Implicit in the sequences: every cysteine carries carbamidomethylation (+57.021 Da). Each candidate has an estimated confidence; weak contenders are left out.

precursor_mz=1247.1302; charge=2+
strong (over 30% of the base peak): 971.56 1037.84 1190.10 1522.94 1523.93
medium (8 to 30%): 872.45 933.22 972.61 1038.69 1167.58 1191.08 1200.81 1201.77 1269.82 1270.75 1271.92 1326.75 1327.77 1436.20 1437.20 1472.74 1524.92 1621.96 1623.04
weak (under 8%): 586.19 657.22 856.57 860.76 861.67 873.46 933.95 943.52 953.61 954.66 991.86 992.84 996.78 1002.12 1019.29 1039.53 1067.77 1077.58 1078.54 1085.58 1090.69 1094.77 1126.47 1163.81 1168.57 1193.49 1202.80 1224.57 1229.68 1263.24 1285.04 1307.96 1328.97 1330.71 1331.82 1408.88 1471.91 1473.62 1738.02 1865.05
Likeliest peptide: not identified

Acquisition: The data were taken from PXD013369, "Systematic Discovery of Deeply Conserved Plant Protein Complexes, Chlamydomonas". Organism of origin: Chlamydomonas reinhardtii. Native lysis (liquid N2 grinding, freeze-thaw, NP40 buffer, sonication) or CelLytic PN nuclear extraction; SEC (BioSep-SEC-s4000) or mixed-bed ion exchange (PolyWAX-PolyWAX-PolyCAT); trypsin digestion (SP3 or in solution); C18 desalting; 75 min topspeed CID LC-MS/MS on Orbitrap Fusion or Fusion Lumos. Peptides were generated by digestion with trypsin. Fragment masses are of low resolution, good to about 0.5 m/z.